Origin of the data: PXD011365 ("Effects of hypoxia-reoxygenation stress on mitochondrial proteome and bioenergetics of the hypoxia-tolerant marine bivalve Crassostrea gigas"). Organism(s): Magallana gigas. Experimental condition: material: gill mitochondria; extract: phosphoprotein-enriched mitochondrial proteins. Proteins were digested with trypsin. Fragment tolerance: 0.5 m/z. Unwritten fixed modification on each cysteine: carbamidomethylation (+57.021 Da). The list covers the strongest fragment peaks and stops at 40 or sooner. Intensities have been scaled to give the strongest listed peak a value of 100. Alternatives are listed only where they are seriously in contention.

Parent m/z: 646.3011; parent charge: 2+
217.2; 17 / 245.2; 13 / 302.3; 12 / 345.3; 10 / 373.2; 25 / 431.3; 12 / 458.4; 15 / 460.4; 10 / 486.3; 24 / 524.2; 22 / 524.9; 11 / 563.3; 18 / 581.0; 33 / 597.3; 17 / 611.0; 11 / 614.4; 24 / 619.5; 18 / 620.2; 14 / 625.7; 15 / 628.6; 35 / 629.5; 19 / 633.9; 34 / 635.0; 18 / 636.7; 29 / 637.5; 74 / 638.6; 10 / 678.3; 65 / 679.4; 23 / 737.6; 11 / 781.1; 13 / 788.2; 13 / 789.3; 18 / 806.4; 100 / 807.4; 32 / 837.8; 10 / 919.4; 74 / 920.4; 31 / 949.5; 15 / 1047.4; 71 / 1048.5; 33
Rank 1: MLGALQDDDASR [99%]
Elemental formula: C51H86N16O21S | Matched intensity: 73% | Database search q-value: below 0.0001 | Stretches of unproven order: D8-R12
Peak assignments: a2+ (217.2), b2+ (245.2), b3+ (302.3), a4+ (345.3), b4+ (373.2), a5+ (458.4), y8++ (460.4), b5+ (486.3), y10++ (524.2), y5+ (563.3), y11++ (581.0), b6-NH3+ (597.3), b6+ (614.4), parent-H2O++ (637.5), y6+ (678.3), y6+ iso1 (679.4), y7-NH3+ (789.3), y7+ (806.4), y7+ iso1 (807.4), y8+ (919.4), y8+ iso1 (920.4), y10+ (1047.4), y10+ iso1 (1048.5)